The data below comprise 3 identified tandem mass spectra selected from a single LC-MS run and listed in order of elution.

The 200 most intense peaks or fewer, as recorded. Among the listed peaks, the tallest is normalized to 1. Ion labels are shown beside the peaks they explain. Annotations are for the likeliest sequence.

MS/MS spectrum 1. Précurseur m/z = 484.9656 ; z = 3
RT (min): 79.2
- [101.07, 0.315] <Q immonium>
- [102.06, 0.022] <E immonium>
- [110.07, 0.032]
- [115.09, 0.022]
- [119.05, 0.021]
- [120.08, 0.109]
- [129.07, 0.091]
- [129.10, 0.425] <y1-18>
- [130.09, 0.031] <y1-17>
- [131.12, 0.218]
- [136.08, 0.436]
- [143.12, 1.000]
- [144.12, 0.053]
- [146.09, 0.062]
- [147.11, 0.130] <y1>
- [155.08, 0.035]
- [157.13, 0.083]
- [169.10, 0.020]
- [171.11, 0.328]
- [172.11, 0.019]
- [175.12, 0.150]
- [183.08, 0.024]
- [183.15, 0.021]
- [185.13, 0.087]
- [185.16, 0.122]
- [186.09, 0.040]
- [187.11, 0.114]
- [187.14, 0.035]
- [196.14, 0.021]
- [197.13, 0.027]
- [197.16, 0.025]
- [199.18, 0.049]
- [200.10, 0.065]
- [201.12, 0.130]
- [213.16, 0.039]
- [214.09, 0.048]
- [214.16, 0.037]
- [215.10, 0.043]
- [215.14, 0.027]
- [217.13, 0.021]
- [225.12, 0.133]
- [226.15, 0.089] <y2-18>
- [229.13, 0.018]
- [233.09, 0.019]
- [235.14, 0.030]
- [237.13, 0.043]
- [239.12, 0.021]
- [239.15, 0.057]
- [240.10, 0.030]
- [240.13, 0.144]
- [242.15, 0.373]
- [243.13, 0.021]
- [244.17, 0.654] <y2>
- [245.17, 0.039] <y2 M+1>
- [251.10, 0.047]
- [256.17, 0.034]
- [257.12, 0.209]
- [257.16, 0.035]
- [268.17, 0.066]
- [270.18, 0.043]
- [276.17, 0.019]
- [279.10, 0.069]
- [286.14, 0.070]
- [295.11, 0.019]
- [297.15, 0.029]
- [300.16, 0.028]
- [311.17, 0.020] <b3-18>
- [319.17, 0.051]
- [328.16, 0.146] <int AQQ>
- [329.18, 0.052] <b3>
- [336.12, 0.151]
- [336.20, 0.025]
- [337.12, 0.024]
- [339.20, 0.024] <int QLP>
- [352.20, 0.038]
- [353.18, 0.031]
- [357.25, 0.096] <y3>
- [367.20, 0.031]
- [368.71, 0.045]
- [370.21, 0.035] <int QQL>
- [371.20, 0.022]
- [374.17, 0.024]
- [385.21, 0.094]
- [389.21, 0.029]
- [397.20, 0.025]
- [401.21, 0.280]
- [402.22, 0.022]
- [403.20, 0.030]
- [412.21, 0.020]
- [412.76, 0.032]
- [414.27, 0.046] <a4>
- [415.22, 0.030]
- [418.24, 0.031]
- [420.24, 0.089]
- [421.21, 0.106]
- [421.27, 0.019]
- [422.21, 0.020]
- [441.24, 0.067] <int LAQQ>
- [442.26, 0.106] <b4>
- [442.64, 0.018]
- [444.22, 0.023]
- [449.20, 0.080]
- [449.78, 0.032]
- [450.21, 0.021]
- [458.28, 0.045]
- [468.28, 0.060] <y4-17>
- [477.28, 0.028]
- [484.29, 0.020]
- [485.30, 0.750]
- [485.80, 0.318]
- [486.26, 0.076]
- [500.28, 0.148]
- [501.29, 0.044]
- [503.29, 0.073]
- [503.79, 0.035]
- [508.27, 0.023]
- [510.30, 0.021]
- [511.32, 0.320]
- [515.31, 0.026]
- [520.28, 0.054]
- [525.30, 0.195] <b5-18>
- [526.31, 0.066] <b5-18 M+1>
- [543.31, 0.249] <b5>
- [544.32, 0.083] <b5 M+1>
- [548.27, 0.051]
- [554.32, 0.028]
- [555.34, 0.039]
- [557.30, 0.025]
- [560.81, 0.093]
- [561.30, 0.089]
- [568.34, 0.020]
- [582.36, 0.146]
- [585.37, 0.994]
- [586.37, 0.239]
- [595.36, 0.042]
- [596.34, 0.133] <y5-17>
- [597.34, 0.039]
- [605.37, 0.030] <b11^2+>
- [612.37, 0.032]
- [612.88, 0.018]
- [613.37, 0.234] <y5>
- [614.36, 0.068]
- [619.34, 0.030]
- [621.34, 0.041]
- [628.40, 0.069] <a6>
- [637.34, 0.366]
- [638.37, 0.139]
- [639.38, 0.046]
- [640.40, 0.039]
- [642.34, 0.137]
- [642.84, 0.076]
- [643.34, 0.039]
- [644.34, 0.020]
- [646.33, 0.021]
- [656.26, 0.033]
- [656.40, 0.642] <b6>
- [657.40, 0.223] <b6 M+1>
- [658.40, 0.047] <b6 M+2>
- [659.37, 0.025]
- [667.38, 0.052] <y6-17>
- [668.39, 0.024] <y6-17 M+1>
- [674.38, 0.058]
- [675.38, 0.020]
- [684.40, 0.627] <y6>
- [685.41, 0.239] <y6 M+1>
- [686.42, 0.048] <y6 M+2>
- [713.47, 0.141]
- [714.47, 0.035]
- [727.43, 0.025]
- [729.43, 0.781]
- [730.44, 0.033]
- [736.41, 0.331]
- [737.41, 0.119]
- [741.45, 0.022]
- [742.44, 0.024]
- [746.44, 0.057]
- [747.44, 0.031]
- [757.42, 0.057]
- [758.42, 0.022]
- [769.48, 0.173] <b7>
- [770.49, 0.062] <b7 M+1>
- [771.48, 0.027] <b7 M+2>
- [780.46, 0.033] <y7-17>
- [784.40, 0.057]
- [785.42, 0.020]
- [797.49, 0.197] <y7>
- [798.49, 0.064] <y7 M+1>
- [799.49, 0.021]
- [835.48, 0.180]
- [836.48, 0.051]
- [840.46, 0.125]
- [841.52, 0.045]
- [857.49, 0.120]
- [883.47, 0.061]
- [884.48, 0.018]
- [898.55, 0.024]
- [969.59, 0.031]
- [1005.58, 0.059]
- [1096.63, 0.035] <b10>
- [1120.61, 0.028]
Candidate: KAEITLLAQQLPK (99%)
PTMs: none; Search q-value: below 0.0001; Measured neutral mass: 1451.875 Da; Stretches of unproven order: K1-E3
Probably mixed in: AVYDGLVVHVPER (3+, m/z 485.26): b2 171.11, y1 175.12, y3 401.21, b4 449.20, y4 500.28, y5 637.34, y6 736.41, y7 835.48, y9 1005.58, y10 1120.61

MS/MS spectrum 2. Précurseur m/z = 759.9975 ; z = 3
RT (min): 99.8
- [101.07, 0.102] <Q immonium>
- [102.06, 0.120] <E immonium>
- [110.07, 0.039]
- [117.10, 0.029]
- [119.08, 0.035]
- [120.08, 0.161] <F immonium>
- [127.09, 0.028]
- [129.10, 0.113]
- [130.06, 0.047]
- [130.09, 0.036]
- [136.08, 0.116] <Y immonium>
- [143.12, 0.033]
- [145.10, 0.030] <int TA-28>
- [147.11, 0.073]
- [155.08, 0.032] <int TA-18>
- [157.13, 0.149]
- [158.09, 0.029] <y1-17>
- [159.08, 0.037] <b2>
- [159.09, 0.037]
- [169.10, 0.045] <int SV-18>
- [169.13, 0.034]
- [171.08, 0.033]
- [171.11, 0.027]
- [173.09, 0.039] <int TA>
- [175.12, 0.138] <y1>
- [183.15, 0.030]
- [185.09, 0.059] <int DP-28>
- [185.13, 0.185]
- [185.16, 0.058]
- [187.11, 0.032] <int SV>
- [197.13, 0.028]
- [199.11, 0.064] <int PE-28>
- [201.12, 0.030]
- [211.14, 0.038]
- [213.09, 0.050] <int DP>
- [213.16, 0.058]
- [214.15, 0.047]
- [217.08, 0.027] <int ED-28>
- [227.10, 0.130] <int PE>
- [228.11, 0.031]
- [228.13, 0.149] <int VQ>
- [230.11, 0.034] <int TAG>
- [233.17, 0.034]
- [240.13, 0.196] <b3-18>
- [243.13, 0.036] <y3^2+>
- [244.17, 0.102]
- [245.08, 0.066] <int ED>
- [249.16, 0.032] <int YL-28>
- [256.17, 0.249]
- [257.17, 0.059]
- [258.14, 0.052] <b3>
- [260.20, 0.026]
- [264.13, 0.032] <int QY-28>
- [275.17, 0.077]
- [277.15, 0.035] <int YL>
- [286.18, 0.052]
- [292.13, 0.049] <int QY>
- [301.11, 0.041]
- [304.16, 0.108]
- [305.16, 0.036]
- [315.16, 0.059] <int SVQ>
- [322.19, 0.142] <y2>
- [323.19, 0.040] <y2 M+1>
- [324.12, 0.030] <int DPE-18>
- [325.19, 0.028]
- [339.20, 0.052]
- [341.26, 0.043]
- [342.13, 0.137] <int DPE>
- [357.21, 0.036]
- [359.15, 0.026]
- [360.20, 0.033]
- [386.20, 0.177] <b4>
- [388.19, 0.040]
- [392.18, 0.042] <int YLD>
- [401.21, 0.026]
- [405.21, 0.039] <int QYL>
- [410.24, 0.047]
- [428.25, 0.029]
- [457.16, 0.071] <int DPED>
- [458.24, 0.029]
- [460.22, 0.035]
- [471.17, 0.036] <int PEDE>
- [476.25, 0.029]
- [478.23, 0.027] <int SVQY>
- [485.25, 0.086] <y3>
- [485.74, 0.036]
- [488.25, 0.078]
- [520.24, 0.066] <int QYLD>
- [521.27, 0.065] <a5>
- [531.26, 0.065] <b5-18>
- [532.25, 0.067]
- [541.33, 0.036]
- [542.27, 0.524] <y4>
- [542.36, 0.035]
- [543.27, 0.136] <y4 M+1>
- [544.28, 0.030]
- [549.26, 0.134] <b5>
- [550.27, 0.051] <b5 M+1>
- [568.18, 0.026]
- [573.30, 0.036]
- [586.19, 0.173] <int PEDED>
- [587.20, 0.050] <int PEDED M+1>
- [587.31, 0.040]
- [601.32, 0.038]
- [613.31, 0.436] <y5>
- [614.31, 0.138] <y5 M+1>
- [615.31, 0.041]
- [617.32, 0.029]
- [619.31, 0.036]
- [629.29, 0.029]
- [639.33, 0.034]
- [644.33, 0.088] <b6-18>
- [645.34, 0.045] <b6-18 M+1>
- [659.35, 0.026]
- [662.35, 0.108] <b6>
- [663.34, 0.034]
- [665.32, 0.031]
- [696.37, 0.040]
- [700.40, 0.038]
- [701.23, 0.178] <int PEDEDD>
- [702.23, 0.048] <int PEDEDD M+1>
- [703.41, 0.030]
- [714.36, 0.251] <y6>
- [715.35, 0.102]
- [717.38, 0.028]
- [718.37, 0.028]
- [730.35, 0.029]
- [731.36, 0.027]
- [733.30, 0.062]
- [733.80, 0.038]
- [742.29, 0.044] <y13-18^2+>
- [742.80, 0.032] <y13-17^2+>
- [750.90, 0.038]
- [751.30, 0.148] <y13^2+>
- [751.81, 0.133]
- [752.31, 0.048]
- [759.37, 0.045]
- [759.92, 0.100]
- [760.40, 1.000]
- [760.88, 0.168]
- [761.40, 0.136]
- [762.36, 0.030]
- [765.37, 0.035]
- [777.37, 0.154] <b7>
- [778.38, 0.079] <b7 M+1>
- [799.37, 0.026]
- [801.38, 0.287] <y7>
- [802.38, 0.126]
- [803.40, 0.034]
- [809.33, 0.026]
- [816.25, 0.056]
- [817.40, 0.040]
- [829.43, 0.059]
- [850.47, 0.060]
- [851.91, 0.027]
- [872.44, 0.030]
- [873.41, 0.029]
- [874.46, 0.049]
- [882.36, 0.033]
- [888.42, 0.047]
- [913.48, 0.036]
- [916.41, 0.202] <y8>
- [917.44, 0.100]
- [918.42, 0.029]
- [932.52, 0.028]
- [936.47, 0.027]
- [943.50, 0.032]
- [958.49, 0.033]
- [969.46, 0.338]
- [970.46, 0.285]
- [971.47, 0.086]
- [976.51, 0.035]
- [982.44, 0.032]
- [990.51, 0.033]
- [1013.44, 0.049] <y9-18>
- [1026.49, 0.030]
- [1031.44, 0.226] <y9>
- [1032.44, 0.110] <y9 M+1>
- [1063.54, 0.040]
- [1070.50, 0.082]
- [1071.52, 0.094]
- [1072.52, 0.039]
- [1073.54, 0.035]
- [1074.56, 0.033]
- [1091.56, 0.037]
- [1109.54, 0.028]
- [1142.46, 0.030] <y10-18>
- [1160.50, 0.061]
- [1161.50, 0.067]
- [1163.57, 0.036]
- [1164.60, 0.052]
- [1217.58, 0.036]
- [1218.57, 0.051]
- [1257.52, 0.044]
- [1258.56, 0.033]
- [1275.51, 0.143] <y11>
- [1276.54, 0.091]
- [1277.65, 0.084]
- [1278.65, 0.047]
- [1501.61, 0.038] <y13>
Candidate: ASVQYLDPEDEDDSTAGYFR (99%)
PTMs: none; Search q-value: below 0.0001; Organism: Rhizobium johnstonii; Measured neutral mass: 2276.971 Da; Stretches of unproven order: A1-S2, P8-E9, D10-E11

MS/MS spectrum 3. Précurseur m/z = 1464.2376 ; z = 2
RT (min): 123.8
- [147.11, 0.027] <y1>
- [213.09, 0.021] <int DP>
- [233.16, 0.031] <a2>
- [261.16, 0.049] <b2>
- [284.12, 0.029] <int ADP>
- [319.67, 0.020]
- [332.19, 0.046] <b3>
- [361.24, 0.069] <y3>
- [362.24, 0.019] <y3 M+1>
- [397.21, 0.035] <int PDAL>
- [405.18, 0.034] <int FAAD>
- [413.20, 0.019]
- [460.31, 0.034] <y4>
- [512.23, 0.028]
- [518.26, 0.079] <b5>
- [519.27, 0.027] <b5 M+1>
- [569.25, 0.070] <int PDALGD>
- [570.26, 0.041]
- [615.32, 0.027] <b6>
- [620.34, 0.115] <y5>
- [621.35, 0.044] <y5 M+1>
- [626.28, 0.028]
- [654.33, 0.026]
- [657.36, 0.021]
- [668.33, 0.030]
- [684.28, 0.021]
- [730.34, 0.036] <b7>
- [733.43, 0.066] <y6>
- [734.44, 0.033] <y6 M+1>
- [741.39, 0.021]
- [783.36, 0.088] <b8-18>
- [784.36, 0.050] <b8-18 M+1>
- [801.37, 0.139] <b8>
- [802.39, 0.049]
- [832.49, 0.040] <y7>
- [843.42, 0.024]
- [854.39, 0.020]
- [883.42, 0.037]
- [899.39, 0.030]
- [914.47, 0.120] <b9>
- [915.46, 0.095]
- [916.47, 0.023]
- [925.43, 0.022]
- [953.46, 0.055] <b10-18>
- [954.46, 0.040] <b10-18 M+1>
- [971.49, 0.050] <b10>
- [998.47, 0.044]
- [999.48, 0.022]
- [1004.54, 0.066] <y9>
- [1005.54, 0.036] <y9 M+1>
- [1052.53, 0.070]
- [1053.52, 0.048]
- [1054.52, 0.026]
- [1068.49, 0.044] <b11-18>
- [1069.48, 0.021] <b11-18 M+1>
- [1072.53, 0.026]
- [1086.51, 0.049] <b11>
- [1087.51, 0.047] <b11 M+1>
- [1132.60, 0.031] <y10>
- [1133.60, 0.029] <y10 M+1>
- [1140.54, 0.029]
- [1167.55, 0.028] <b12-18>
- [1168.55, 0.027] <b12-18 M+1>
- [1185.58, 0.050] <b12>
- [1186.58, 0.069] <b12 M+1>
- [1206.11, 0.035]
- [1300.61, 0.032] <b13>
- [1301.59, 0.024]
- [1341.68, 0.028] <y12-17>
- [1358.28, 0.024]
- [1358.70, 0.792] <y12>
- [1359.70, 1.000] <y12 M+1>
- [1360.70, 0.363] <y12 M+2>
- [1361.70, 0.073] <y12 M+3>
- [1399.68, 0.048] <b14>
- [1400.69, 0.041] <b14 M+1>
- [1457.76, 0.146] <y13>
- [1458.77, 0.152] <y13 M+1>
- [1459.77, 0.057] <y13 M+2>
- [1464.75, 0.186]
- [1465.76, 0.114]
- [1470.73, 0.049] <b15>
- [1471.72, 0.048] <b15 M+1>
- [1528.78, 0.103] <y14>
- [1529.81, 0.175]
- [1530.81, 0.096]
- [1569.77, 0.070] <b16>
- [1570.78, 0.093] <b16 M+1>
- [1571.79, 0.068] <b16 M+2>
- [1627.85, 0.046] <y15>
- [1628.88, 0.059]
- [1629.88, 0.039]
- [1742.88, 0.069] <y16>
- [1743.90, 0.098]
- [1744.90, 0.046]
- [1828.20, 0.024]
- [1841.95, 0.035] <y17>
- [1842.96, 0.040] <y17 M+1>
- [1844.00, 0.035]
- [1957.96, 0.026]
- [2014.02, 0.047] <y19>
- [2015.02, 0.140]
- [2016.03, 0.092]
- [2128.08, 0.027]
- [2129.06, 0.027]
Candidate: LFAADPDALGDVDVAVPEQGDVIC(+57.02)VTLK (99%)
PTMs: carbamidomethylation on C24; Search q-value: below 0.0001; Measured neutral mass: 2926.461 Da; Stretches of unproven order: L1-F2, A4-D5, P17-E18, G20-D21, T26-L27

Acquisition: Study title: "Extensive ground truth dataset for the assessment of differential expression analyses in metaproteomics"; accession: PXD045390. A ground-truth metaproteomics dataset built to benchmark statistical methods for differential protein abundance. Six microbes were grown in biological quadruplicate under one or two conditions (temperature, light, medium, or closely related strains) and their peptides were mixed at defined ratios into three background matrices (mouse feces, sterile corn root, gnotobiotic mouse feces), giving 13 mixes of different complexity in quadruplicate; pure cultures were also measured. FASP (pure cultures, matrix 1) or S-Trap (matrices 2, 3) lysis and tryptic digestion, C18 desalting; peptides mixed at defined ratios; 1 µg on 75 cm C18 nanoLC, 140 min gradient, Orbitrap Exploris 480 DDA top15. Protease: trypsin. The mass spectrometer used was Orbitrap Exploris 480, with HCD as the fragmentation method.